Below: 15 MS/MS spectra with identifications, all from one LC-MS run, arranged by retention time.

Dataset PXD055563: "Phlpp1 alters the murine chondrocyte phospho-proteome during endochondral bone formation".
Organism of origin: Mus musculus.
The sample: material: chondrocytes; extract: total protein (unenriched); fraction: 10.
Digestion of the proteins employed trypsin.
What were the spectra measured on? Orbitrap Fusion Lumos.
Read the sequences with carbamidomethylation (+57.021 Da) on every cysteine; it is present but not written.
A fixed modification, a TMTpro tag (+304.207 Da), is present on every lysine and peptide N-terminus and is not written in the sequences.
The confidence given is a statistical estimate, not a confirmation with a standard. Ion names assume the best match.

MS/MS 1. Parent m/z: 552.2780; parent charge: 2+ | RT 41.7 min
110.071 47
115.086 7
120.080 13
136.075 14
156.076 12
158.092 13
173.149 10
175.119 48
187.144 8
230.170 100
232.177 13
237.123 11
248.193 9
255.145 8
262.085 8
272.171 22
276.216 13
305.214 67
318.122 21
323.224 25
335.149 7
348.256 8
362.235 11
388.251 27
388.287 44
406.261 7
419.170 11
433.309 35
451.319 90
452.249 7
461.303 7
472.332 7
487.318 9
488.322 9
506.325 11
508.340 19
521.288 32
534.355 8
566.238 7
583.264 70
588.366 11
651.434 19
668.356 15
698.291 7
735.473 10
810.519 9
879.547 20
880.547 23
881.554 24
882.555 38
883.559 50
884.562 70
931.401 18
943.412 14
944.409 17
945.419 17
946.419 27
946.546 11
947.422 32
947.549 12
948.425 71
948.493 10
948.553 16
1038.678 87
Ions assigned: 120.080 is F immonium | 158.092 is y1-NH3 | 175.119 is y1 | 305.214 is whole tag | 406.261 is a1 | 419.170 is y4-NH3 | 521.288 is b2 | 566.238 is y5-NH3 | 583.264 is y5 | 668.356 is b3
Interpretation: ESFGGM(+15.99)R [probable, 85%]
Modifications: oxidation on M6
Monoisotopic mass: 1102.5402 Da

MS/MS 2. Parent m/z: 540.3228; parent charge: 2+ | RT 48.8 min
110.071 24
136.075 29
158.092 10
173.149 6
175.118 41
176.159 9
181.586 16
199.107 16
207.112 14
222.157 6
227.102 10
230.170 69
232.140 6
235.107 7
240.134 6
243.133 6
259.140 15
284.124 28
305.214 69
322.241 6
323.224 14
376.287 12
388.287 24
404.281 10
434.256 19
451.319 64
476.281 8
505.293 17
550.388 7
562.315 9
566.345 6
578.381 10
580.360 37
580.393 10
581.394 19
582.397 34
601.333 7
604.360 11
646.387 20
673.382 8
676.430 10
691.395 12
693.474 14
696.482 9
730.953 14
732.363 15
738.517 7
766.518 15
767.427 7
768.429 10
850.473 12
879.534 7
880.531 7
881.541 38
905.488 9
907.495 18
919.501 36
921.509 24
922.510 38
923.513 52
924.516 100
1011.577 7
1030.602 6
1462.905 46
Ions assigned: 158.092 is y1-NH3 | 175.118 is y1 | 259.140 is y2-NH3 | 305.214 is whole tag | 434.256 is b1 | 476.281 is y4 | 505.293 is b2 | 604.360 is b3 | 646.387 is y6 | 673.382 is b4-H2O | 691.395 is b4
Interpretation: EAVSLTR [probable, 90%]
Modifications: only the fixed ones
Monoisotopic mass: 1078.6307 Da

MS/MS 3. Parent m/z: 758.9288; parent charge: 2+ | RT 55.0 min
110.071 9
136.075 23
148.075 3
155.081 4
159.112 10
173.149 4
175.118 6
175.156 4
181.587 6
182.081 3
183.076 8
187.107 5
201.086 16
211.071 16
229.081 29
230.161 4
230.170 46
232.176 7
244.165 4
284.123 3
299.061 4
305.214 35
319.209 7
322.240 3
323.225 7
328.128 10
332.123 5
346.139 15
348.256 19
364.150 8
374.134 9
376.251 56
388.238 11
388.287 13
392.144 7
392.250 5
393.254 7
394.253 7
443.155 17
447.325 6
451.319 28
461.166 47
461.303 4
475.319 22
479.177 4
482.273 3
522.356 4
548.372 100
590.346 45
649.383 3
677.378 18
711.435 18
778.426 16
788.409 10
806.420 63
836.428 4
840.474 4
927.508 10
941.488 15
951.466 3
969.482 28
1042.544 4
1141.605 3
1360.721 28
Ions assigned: 136.075 is Y immonium | 305.214 is whole tag | 348.256 is a1 | 376.251 is b1 | 447.325 is a2 | 451.319 is y1 | 475.319 is b2 | 548.372 is y2 | 590.346 is b3 | 649.383 is a4 | 677.378 is b4 | 711.435 is y3 | 778.426 is a5 | 788.409 is b5-H2O | 806.420 is b5 | 840.474 is y4 | 927.508 is y5 | 941.488 is a6 | 951.466 is b6-H2O | 969.482 is b6 | 1042.544 is y6 | 1141.605 is y7
Interpretation: AVDSEYPK [confident, 99%]
Modifications: only the fixed ones
Monoisotopic mass: 1515.8430 Da

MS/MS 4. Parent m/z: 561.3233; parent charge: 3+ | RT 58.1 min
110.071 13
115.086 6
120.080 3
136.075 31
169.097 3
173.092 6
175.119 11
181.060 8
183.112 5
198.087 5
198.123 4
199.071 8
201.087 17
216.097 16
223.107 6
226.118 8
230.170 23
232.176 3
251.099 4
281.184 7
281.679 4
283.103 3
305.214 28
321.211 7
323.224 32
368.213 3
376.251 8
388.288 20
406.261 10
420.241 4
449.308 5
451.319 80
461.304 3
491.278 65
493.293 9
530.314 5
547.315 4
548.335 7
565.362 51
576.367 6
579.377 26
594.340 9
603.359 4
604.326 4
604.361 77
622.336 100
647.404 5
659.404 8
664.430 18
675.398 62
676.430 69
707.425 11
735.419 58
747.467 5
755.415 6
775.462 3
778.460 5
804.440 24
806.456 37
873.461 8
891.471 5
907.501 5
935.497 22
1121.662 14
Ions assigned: 281.679 is y2-NH3^2+ | 305.214 is whole tag | 406.261 is b1 | 451.319 is y1 | 493.293 is b2 | 579.377 is y2 | 594.340 is a3 | 604.326 is b3-H2O | 622.336 is b3 | 659.404 is y3-NH3 | 676.430 is y3 | 707.425 is a4 | 735.419 is b4 | 747.467 is y4 | 778.460 is a5 | 806.456 is b5 | 907.501 is a6 | 935.497 is b6
Interpretation: TSELAEAPQK [confident, 99%]
Modifications: only the fixed ones
Monoisotopic mass: 1680.9543 Da

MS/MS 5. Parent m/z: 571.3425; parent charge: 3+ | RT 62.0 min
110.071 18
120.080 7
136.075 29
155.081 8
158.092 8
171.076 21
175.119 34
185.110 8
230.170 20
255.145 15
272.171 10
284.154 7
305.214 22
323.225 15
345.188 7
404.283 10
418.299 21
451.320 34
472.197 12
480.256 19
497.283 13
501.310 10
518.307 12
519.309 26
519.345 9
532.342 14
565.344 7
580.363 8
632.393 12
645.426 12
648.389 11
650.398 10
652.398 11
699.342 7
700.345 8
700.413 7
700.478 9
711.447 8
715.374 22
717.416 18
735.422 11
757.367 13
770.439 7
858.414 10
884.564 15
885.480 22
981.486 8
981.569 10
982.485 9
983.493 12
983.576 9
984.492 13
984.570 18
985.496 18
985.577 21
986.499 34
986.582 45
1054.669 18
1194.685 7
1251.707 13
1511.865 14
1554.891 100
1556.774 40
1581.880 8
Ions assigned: 158.092 is y1-NH3 | 175.119 is y1 | 255.145 is y2-NH3 | 272.171 is y2 | 305.214 is whole tag | 501.310 is b2-NH3 | 565.344 is prec-H2O^3+ | 711.447 is b4-NH3 | 715.374 is y7 | 884.564 is b6 | 885.480 is y9 | 1054.669 is b8 | 1194.685 is y12 | 1251.707 is y13
Interpretation: RGPLVGIGPTSTPR [confident, 99%]
Modifications: only the fixed ones
Monoisotopic mass: 1711.0065 Da

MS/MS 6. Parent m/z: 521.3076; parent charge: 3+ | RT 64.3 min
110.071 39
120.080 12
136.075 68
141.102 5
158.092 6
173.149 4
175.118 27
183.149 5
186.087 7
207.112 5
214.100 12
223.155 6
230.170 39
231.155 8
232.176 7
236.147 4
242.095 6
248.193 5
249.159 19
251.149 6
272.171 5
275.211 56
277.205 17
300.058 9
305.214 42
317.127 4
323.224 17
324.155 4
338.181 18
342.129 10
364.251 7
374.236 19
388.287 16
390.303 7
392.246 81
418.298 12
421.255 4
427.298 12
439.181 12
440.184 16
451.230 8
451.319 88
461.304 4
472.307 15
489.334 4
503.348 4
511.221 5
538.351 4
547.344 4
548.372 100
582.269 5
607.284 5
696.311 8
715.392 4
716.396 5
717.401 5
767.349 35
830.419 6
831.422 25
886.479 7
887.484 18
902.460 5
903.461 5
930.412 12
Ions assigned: 305.214 is whole tag | 324.155 is int(PPE) | 342.129 is int(PED) | 364.251 is a1 | 392.246 is b1 | 439.181 is int(PPED) | 451.319 is y1 | 461.304 is a2 | 548.372 is y2 | 715.392 is b4 | 830.419 is b5
Interpretation: SPPEDAIPK [confident, 99%]
Modifications: only the fixed ones
Monoisotopic mass: 1560.9009 Da

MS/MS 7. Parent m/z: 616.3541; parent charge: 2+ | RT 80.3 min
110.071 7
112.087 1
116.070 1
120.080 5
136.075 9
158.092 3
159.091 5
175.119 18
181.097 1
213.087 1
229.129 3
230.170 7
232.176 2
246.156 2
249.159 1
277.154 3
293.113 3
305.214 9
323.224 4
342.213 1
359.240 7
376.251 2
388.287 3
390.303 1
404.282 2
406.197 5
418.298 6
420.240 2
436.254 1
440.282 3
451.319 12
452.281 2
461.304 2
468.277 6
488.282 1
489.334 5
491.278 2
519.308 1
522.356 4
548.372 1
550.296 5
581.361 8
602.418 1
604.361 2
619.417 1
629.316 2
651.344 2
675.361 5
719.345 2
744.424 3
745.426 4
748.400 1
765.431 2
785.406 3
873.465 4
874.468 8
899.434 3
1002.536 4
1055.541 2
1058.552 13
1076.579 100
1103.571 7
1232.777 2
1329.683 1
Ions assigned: 112.087 is R-NH3 immonium | 136.075 is Y immonium | 158.092 is y1-NH3 | 175.119 is y1 | 229.129 is y2-NH3 | 246.156 is y2 | 305.214 is whole tag | 342.213 is y3-NH3 | 359.240 is y3 | 406.197 is int(LYE) | 440.282 is a1 | 468.277 is b1 | 488.282 is y4 | 581.361 is b2 | 651.344 is y5 | 744.424 is b3 | 873.465 is b4
Interpretation: YLYEIAR [confident, 99%]
Modifications: only the fixed ones
Monoisotopic mass: 1230.6933 Da

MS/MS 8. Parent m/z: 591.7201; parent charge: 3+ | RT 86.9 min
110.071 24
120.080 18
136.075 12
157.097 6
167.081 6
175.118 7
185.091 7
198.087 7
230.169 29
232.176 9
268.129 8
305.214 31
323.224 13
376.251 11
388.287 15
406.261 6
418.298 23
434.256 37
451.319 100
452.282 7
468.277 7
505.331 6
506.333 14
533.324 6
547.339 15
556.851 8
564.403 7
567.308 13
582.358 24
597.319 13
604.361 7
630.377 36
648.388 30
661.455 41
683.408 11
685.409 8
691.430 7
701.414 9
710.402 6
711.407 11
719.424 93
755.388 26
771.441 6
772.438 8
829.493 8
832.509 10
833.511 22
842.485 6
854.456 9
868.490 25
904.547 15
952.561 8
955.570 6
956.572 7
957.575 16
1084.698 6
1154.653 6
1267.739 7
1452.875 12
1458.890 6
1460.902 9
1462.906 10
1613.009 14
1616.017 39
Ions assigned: 120.080 is F immonium | 305.214 is whole tag | 451.319 is y1 | 452.282 is b1 | 556.851 is b4^2+ | 564.403 is y2 | 567.308 is b2 | 661.455 is y3
Interpretation: FDKLPIK [probable, 95%]
Modifications: only the fixed ones
Monoisotopic mass: 1772.1382 Da
Likely co-fragmented peptide: EITALAPSTMK/3 at m/z 590.68, with 547.339 is b2 | 582.358 is y2 | 648.388 is b3 | 683.408 is y3 | 719.424 is b4 | 832.509 is b5

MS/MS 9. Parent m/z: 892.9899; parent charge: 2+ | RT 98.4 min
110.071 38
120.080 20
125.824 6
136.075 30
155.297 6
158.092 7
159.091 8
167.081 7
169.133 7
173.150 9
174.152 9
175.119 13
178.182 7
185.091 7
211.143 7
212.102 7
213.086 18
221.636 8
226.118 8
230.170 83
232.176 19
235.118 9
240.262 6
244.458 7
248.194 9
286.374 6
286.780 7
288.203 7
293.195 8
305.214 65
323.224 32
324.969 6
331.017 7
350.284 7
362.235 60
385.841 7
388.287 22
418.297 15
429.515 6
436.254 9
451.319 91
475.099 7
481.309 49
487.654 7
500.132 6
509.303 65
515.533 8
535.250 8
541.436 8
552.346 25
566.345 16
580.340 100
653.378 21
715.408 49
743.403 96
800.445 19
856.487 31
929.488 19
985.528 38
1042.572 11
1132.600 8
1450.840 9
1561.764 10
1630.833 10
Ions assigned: 120.080 is F immonium | 136.075 is Y immonium | 305.214 is whole tag | 362.235 is b1 | 451.319 is y1 | 481.309 is a2 | 509.303 is b2 | 552.346 is a3 | 566.345 is y2 | 580.340 is b3 | 653.378 is y3 | 715.408 is a4 | 743.403 is b4 | 800.445 is y4 | 856.487 is b5 | 929.488 is y5 | 985.528 is b6 | 1042.572 is y6 | 1132.600 is b7
Interpretation: GFAYIEFSDK [confident, 99%]
Modifications: only the fixed ones
Monoisotopic mass: 1783.9642 Da

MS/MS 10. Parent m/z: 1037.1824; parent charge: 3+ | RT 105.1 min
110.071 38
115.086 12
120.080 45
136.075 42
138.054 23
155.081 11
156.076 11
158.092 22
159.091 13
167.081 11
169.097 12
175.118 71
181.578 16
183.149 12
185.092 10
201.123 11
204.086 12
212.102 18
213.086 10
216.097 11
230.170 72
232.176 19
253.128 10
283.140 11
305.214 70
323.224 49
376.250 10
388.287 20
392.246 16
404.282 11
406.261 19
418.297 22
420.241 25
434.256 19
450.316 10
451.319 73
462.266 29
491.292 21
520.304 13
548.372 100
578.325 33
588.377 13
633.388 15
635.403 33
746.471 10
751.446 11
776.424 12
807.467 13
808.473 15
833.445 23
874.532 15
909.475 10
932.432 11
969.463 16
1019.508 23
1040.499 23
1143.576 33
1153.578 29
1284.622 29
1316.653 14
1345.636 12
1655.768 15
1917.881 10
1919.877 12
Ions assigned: 120.080 is F immonium | 158.092 is y1-NH3 | 159.091 is W immonium | 175.118 is y1 | 212.102 is int(GPG) | 283.140 is int(PNA) | 305.214 is whole tag | 462.266 is y4 | 491.292 is b1 | 578.325 is b2 | 776.424 is b4 | 833.445 is b5 | 969.463 is y9 | 1040.499 is y10 | 1153.578 is y11 | 1284.622 is y12 | 1316.653 is b10
Interpretation: WSPTGPGTNNPNANLMLASASFDSTVR [probable, 90%]
Modifications: only the fixed ones
Monoisotopic mass: 3108.5259 Da

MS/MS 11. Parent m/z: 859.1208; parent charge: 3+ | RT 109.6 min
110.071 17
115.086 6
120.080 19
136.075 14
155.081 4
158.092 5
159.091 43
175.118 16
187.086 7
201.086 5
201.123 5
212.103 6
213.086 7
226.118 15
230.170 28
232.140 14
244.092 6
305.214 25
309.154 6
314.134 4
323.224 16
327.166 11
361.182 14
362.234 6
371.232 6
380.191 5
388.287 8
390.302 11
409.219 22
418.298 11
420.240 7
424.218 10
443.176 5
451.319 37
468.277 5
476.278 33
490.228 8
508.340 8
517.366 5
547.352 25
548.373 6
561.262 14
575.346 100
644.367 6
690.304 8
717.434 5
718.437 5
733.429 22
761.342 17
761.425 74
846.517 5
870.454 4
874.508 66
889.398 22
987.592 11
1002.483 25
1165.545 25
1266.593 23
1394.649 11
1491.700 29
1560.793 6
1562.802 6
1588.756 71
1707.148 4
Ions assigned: 136.075 is Y immonium | 158.092 is y1-NH3 | 159.091 is W immonium | 175.118 is y1 | 201.086 is int(AE) | 226.118 is int(PQ) | 232.140 is y2 | 305.214 is whole tag | 309.154 is int(PQT-H2O) | 327.166 is int(PQT) | 361.182 is y3 | 362.234 is b1 | 424.218 is int(PPQT) | 476.278 is b2 | 490.228 is y4 | 547.352 is a3 | 561.262 is y5 | 575.346 is b3 | 690.304 is y6 | 733.429 is a4 | 761.342 is y7 | 761.425 is b4 | 846.517 is a5 | 874.508 is b5 | 889.398 is y8 | 987.592 is b6 | 1002.483 is y9 | 1165.545 is y10 | 1266.593 is y11 | 1394.649 is y12 | 1491.700 is y13 | 1588.756 is y14
Interpretation: GNVWLIPPQTYLQAEAEEGR [confident, 99%]
Modifications: only the fixed ones
Monoisotopic mass: 2574.3403 Da

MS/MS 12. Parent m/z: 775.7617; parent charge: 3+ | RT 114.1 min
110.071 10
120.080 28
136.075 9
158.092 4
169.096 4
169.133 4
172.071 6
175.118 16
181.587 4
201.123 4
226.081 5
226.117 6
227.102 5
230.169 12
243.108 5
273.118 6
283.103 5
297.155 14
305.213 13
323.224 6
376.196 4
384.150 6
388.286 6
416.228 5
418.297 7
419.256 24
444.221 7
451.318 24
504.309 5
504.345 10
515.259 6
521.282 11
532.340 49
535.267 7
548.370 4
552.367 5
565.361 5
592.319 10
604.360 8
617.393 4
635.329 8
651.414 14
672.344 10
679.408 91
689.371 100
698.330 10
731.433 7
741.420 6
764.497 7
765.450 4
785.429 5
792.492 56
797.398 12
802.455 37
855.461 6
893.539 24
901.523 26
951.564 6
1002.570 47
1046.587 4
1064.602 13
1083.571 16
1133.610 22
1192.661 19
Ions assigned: 120.080 is F immonium | 158.092 is y1-NH3 | 169.096 is int(PA) | 172.071 is int(GN) | 175.118 is y1 | 201.123 is int(TV) | 226.117 is int(PAG) | 243.108 is int(NQ) | 273.118 is int(TGN) | 297.155 is int(PAGA) | 305.213 is whole tag | 376.196 is y3-NH3 | 419.256 is b1 | 444.221 is int(PAGAF) | 504.345 is a2 | 515.259 is int(PAGAFA) | 521.282 is y5 | 532.340 is b2 | 592.319 is y6 | 651.414 is a3 | 672.344 is y7-NH3 | 679.408 is b3 | 689.371 is y7 | 764.497 is a4 | 785.429 is y8-NH3 | 792.492 is b4 | 802.455 is y8 | 893.539 is b5 | 901.523 is y9 | 1002.570 is y10 | 1046.587 is b7-H2O | 1064.602 is b7 | 1133.610 is y11 | 1192.661 is b8
Interpretation: NLFLTGNQMTVLPAGAFAR [confident, 99%]
Modifications: only the fixed ones
Monoisotopic mass: 2324.2636 Da

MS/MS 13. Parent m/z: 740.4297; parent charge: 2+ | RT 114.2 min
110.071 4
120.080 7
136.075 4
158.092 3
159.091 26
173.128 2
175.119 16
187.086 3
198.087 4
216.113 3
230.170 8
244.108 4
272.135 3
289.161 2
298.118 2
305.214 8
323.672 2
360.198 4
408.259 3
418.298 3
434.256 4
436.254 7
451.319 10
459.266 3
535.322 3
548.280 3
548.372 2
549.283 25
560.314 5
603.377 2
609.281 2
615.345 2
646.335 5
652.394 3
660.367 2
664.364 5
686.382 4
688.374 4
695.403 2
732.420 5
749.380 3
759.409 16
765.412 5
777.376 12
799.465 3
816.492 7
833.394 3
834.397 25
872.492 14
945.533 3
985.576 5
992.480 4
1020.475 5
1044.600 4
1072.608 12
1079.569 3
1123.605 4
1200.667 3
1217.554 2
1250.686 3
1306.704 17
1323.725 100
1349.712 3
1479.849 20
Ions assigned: 158.092 is y1-NH3 | 175.119 is y1 | 305.214 is whole tag | 408.259 is a1 | 436.254 is b1 | 535.322 is b2 | 664.364 is b3 | 765.412 is b4 | 799.465 is y7-NH3 | 816.492 is y7 | 945.533 is y8 | 1044.600 is y9 | 1079.569 is b7 | 1479.849 is prec
Interpretation: MVETLSNLLR [probable, 90%]
Modifications: only the fixed ones
Monoisotopic mass: 1478.8451 Da
Likely co-fragmented peptide: EDPMGWQSLLAQTVANR/3 at m/z 740.72, with 289.161 is y2 | 360.198 is y3 | 459.266 is y4 | 549.283 is b2 | 560.314 is y5 | 646.335 is b3 | 688.374 is y6 | 759.409 is y7 | 777.376 is b4 | 834.397 is b5 | 872.492 is y8 | 985.576 is y9 | 1020.475 is b6 | 1072.608 is y10 | 1200.667 is y11

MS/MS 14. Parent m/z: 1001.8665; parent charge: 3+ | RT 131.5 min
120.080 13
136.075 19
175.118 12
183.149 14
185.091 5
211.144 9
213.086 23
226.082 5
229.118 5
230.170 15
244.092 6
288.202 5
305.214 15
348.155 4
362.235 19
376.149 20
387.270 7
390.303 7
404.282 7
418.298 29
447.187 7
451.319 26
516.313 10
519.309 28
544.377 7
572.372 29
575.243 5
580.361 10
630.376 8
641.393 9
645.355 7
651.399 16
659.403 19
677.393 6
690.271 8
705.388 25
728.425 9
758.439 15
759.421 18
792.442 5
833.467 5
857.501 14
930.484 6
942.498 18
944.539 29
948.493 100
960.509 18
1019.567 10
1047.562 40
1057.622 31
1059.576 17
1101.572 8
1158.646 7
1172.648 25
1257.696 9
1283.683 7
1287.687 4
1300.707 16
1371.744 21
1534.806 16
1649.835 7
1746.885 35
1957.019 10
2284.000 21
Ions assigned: 136.075 is Y immonium | 175.118 is y1 | 183.149 is int(PL-CO) | 185.091 is int(PD-CO) | 211.144 is int(PL) | 213.086 is int(PD) | 229.118 is int(DL) | 244.092 is int(QD) | 288.202 is y2 | 305.214 is whole tag | 362.235 is b1 | 376.149 is int(PDY) | 387.270 is y3 | 447.187 is int(PDYA) | 516.313 is y4 | 544.377 is a3 | 572.372 is b3 | 575.243 is int(PDYAQ) | 641.393 is b4-H2O | 645.355 is y5 | 659.403 is b4 | 690.271 is int(PDYAQD) | 728.425 is b5-H2O | 758.439 is y6 | 833.467 is b6 | 857.501 is y7 | 930.484 is y16^2+ | 944.539 is y8 | 948.493 is b7 | 1019.567 is a8 | 1047.562 is b8 | 1057.622 is y9 | 1172.648 is y10 | 1257.696 is b10 | 1283.683 is y11-NH3 | 1300.707 is y11 | 1371.744 is y12 | 1534.806 is y13 | 1649.835 is y14 | 1746.885 is y15 | 1957.019 is y17
Interpretation: GPLSSSDVPLPDYAQDLSVIEEVIR [confident, 99%]
Modifications: only the fixed ones
Monoisotopic mass: 3002.5773 Da

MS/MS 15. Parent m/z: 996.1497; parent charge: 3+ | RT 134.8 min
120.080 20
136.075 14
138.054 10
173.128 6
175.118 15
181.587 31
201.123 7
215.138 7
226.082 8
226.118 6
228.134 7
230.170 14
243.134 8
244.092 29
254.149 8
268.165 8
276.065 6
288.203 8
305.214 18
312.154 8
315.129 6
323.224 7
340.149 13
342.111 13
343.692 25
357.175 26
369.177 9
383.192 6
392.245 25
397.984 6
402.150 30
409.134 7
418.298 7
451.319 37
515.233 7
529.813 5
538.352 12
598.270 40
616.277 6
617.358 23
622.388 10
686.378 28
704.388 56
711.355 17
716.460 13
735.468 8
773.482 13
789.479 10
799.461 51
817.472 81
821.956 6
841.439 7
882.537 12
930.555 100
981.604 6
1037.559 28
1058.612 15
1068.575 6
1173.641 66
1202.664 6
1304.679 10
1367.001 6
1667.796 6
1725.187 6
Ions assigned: 136.075 is Y immonium | 173.128 is int(SL-CO) | 201.123 is int(SL) | 215.138 is int(LE-CO) | 226.118 is int(PQ) | 243.134 is int(LE) | 244.092 is int(QD) | 276.065 is int(DC) | 305.214 is whole tag | 315.129 is int(NEA) | 342.111 is y2 | 357.175 is int(LQD) | 392.245 is b1 | 617.358 is b3 | 686.378 is b4-H2O | 704.388 is b4 | 789.479 is a5 | 799.461 is b5-H2O | 817.472 is b5 | 930.555 is b6 | 1058.612 is b7 | 1173.641 is b8 | 1304.679 is b9
Interpretation: SPQSLLQDMLATVGVLEENEADCY [probable, 90%]
Modifications: only the fixed ones
Monoisotopic mass: 2985.4272 Da